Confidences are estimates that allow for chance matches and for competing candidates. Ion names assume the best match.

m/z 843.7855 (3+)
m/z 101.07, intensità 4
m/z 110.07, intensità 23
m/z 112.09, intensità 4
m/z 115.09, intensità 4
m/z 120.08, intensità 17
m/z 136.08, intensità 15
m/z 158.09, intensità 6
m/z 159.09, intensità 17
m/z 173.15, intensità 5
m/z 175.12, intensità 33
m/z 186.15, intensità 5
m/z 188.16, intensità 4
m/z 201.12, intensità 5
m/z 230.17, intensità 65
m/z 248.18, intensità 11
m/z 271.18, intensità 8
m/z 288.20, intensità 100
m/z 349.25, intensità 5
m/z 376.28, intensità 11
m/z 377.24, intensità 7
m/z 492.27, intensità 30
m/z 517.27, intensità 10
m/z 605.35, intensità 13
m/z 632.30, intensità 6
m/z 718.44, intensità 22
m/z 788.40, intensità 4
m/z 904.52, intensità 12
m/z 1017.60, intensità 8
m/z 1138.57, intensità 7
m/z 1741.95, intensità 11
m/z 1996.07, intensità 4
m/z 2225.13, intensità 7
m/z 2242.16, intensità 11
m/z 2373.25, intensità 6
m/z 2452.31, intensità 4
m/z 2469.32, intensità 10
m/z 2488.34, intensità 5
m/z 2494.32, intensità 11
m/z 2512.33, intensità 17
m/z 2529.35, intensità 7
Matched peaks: 175.12 -> y1+, 288.20 -> y2+, 517.27 -> y4+, 632.30 -> y5+, 788.40 -> y6+, 377.24 -> b1+, 492.27 -> b2+, 605.35 -> b3+, 718.44 -> b4+, 904.52 -> b5+, 1017.60 -> b6+, 1741.95 -> b12+, 2242.16 -> b16+, 158.09 -> y1-NH3+, 271.18 -> y2-NH3+, 1138.57 -> y9-H2O+, 1996.07 -> b14-NH3+, 2225.13 -> b16-NH3+, 349.25 -> a1+, 2529.35 -> parent+, 101.07 -> Imm-Q, 112.09 -> Imm-R-NH3, 120.08 -> Imm-F, 159.09 -> Imm-W, 230.17 -> intact tag
Suggested sequence: [TMT6plex]-FDLLWLIQDRPDRDNDLR
P(correct): 0.99
Next best: none close
Formula: C110[13C]4H178N31[15N]O33 | Calculated monoisotopic mass: 2528.3339 Da | Error: +0.3 ppm | Intensity explained: 75% | Cleavages seen: 11 of 17 | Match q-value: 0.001 | Source protein: DNA replication licensing factor MCM7 (MCM7, P33993) | Position in protein: 515-532 | Order taken from the database: I7-D12, N15-D16

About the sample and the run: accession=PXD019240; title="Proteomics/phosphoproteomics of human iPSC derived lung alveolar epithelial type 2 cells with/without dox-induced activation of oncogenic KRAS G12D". Species of origin: Homo sapiens. Experimental condition: strain: iPSC line with NKX2-1 GFP and SFTPC tdTomato reporters; material: iPSC-derived alveolar epithelial type 2 cells; genotype: doxycycline-inducible KRAS G12D in AAVS1; extract: whole proteome; tmt mix: doxycycline vs vehicle. The proteins underwent trypsin digestion. The mass spectrometer was Q Exactive HF-X. Multiply charged fragments may be listed at their singly charged m/z, since the data were charge-deconvoluted.